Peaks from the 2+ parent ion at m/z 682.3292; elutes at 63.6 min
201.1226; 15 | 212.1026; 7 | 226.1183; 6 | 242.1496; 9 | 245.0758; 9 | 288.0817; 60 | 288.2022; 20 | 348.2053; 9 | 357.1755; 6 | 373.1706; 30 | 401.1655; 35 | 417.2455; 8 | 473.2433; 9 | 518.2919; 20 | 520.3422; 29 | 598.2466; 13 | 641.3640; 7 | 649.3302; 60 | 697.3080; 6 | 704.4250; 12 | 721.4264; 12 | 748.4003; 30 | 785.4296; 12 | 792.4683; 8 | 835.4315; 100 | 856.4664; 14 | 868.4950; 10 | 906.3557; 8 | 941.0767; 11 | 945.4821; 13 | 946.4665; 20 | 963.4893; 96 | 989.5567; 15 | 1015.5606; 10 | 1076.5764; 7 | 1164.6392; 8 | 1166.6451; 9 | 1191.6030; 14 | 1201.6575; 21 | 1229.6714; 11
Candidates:
  [Carbamyl]-EDIQSVMTEIR (firm)
Mods: carbamylation on the N-terminus
Formula: C55H94N16O22S
Calculated mass: 1362.6449 Da
Error: -0.8 ppm
Matched intensity: 70%
Organism: Homo sapiens
Observed mass: 1362.644 Da
Labelled peaks:
- 288.2022: y2
- 417.2455: y3
- 518.2919: y4
- 649.3302: y5
- 748.4003: y6
- 835.4315: y7
- 963.4893: y8
- 1076.5764: y9
- 1191.6030: y10
- 288.0817: b2
- 401.1655: b3
- 945.4821: y8-H2O
- 946.4665: y8-NH3
- 473.2433: y8-H2O++
- 598.2466: b5-H2O
- 697.3080: b6-H2O
- 373.1706: a3
- 242.1496: internal IQ
- 357.1755: internal DIQ

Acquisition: Taxonomy: Homo sapiens. Sample details: strain: BT-474; material: cultured breast cancer cells; extract: full proteome, hydrophilic strong anion exchange fractionation; fraction: 13. The enzyme used for digestion was trypsin. The fragmentation method was HCD.